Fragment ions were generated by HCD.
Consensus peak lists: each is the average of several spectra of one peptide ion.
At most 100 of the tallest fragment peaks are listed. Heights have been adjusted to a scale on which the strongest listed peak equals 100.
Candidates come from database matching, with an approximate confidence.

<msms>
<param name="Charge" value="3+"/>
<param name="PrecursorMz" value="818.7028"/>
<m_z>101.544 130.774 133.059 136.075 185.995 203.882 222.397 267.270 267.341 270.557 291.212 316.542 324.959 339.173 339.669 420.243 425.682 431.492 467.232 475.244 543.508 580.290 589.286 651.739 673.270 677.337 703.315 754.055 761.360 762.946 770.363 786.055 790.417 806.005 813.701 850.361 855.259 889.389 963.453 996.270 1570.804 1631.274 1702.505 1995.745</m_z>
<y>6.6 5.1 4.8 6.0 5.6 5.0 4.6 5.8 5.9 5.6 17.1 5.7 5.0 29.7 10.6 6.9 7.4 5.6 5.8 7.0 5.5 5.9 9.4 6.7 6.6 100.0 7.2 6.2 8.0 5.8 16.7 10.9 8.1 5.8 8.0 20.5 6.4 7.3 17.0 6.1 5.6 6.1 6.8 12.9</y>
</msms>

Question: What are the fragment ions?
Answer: 677.34 y(4) | 339.17 y(4)++ | 850.36 b(6) | 291.21 y(1) | 963.45 b(7) | 339.67 y(4)++ 13C | 589.29 b(4) | 790.42 y(5) | 703.32 b(5) | 475.24 b(3) | 580.29 y(3)

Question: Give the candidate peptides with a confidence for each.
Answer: [+144.1021]-GC[+57.0215]INNM[+15.9949]INNDDENIPC[+57.0215]EK[+144.1021] (almost certain, 99%)

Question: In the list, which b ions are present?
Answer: b3, b4, b5, b6 and b7.